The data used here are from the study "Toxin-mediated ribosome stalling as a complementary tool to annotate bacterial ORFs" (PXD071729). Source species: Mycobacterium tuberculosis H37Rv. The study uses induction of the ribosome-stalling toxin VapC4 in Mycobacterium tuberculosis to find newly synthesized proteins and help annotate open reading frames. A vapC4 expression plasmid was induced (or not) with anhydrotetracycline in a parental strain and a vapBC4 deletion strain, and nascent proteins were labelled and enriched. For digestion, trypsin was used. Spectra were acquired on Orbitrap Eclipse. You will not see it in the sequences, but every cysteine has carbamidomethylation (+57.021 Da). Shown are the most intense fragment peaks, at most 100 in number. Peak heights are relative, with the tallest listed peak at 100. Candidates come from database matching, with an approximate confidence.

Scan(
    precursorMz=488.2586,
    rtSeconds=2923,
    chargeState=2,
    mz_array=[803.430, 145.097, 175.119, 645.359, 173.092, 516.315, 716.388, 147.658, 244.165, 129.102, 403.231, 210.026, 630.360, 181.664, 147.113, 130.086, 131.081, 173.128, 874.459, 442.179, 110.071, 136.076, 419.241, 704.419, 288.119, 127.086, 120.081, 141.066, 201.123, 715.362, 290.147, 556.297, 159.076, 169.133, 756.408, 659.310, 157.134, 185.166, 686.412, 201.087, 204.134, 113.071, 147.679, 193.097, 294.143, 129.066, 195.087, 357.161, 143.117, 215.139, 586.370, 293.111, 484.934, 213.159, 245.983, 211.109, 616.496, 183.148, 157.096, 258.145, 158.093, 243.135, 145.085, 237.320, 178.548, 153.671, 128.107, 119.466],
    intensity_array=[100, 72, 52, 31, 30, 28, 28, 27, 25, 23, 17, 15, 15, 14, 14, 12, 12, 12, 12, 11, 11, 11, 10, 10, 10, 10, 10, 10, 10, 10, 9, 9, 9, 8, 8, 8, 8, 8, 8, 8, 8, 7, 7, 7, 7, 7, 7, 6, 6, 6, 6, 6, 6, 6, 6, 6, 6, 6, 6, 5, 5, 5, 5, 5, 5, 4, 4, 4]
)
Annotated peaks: 175.119 y1, 290.147 y2, 403.231 y3, 516.315 y4, 645.359 y5, 716.388 y6, 803.430 y7, 874.459 y8, 173.092 b2, 158.093 y1-NH3, 145.097 a2, 131.081 internal AS-CO, 141.066 internal AS-H2O, 159.076 internal AS, 201.087 internal AE, 215.139 internal EL-CO, 243.135 internal EL, 288.119 internal SAE
Likeliest peptide: TASAELLDR (99%)
Calculated mass: 974.5033 Da; Explained intensity: 49%; Bond coverage: 8 of 8; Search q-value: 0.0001